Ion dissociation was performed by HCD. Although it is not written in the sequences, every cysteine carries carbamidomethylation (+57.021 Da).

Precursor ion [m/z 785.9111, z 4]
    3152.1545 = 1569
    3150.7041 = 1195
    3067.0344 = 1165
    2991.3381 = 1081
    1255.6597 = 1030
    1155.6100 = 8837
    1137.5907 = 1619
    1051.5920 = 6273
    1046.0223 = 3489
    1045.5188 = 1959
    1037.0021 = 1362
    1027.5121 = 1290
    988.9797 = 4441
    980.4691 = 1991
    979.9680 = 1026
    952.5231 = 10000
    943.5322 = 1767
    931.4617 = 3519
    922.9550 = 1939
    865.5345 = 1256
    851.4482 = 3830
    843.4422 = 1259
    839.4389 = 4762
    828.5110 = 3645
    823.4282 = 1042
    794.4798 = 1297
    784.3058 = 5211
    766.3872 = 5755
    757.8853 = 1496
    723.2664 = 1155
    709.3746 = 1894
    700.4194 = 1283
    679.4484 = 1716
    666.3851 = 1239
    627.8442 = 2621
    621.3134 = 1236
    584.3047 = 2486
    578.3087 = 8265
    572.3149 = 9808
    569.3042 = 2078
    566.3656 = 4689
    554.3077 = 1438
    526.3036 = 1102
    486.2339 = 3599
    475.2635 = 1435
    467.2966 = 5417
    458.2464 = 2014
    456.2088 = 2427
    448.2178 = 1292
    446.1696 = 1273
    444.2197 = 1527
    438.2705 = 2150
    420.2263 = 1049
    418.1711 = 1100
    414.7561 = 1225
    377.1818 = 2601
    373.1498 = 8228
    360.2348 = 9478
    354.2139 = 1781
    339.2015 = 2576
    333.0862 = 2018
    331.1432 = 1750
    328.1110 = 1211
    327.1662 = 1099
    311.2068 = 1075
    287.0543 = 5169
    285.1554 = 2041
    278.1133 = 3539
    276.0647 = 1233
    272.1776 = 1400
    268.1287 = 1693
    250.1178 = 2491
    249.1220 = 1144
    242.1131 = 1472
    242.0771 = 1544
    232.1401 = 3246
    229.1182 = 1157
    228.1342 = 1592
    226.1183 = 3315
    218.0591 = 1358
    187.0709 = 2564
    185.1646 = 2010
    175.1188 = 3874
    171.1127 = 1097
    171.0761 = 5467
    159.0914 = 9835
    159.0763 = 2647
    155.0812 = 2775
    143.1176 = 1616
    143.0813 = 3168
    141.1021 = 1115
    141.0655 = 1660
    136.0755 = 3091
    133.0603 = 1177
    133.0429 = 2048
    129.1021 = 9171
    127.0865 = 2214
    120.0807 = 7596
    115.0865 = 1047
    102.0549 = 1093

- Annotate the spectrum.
  360.2348 [y(3) +GRK], 475.2635 [y(4) +N[+0.9840]], 159.0914 [y(4)^3], 572.3149 [y(5) +P], 828.5110 [y(7) +KK], 414.7561 [y(7)^2], 943.5322 [y(8) +D], 1155.6100 [y(10) +PD], 578.3087 [y(10)^2], 627.8442 [y(11)^2 +V], 709.3746 [y(12)^2 +Y], 851.4482 [y(15)^2 +GIN], 931.4617 [y(16)^2 +C], 621.3134 [y(16)^3], 988.9797 [y(17)^2 +D], 1045.5188 [y(18)^2 +I], 187.0709 [b(2) +GE], 373.1498 [b(3) +W], 486.2339 [b(4) +I], 839.4389 [b(8)], 420.2263 [b(8)^2], 952.5231 [b(9) +I], 1051.5920 [b(10) +V], 526.3036 [b(10)^2], 129.1021 [y(1)-H2O], 1137.5907 [y(10)-H2O], 569.3042 [y(10)-H2O^2], 757.8853 [y(13)-NH3^2], 922.9550 [y(16)-NH3^2], 979.9680 [y(17)-H2O^2], 980.4691 [y(17)-NH3^2], 1037.0021 [y(18)-NH3^2], 159.0763 [a(2)], 127.0865 [PG-CO internal], 143.1176 [GI-CO internal], 155.0812 [PG internal], 171.1127 [GI internal], 218.0591 [CG internal], 226.1183 [PGA internal], 228.1342 [IN internal], 229.1182 [ID internal], 250.1178 [NY-CO internal], 276.0647 [DC internal], 278.1133 [NY internal], 285.1554 [GIN internal], 328.1110 [PDD internal], 331.1432 [CGI internal], 333.0862 [DCG internal], 339.2015 [PGAI internal], 354.2139 [KPGA internal], 377.1818 [NYV internal], 438.2705 [PGAIV internal], 446.1696 [IDCG internal], 448.2178 [GINY internal], 456.2088 [PDDK internal], 584.3047 [PDDKK internal], 102.0549 [imm E], 133.0429 [imm C(cam)], 136.0755 [imm Y], 1046.0223 [y(18)^2 13C]

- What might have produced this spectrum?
  GEWIKPGAIVIDCGINYVPDDKKPN[+0.9840]GRK
Chance of being right: 0.99

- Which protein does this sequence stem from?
  C-1-tetrahydrofolate synthase, cytoplasmic (MTHFD1, P11586), residues 224 to 251.

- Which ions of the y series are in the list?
  y3, y4, y5, y7, y8, y10, y11, y12, y15, y16, y17 and y18.

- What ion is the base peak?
  The ion at m/z 952.5231 is b(9), corresponding to the first 9 residues (GEWIKPGAI), charge 1+.